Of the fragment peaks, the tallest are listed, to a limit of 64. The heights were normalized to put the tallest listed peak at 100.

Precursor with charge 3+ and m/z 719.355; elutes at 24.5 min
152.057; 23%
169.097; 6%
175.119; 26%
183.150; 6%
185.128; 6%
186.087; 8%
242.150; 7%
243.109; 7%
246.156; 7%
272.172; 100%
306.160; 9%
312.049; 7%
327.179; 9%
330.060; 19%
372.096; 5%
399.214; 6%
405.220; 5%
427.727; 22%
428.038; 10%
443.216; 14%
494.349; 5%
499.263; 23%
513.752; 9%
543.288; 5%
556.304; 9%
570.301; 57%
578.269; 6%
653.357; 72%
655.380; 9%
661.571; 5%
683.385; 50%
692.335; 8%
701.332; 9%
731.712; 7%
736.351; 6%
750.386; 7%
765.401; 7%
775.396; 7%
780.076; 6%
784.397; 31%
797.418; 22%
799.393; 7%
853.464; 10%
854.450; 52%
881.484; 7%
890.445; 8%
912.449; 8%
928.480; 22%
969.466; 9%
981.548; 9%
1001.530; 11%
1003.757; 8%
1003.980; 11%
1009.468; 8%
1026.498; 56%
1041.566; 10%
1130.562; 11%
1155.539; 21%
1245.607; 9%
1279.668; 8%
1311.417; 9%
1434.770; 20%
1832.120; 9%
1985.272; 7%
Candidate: [+27.9949]-ARSGVAINGFEGGQMPLHMR [moderate]
Marked peaks: 175.119: y1; 185.128: internal AI; 186.087: internal GQ; 243.109: internal GGQ; 306.160: y2; 327.179: y5(2+); 399.214: b8(2+); 427.727: b9(2+); 443.216: y3; 499.263: b5; 513.752: y9(2+); 556.304: y4; 570.301: b6; 578.269: y10(2+); 653.357: y5; 683.385: b7; 784.397: y6; 797.418: b8; 854.450: b9; 912.449: y7; 969.466: y8; 1001.530: b10; 1009.468: y9-NH3; 1026.498: y9; 1130.562: b11; 1155.539: y10

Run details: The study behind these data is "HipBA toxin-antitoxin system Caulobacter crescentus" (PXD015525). Derived from Caulobacter vibrioides NA1000. Recorded for this sample: strain: NA1000; material: cells; genotype: wild type; time: exponential phase; medium: PYE; extract: SCX fraction, IMAC phosphopeptide enrichment. Enzyme used for proteolysis: trypsin. These are HCD spectra acquired on Q Exactive.